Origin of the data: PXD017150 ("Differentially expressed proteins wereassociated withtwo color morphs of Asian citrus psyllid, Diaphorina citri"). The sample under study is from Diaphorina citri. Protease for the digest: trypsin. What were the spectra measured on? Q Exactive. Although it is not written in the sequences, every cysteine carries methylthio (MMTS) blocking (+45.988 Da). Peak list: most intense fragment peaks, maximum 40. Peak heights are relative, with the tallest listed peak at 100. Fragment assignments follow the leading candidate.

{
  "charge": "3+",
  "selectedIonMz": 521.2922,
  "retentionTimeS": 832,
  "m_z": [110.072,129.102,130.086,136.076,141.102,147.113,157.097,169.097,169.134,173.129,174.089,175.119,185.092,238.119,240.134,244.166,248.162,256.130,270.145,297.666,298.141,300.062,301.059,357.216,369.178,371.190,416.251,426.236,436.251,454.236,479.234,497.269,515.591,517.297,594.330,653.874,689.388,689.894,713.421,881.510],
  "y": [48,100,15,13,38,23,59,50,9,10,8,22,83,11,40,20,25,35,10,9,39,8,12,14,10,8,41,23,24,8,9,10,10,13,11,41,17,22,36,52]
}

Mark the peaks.
147.113,y1 +K
248.162,y2 +T
416.251,y4 +PA
517.297,y5 +T
713.421,y7 +PV
357.216,y7²⁺
881.510,y9 +PA
653.874,y13²⁺
436.251,y13³⁺
689.388,y14²⁺ +A
185.092,b2 +SP
256.130,b3 +A
129.102,y1-H2O
130.086,y1-NH3
238.119,b3-H2O
157.097,a2
141.102,int(PA-CO)
169.097,int(PA)
240.134,int(APA)
270.145,int(TPA)
298.141,int(PAE)
369.178,int(APAE)
371.190,int(TPAT)
426.236,int(PAEK)
689.894,y14²⁺ iso1

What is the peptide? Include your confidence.
SPAPAEKPAPVTPATK (99%)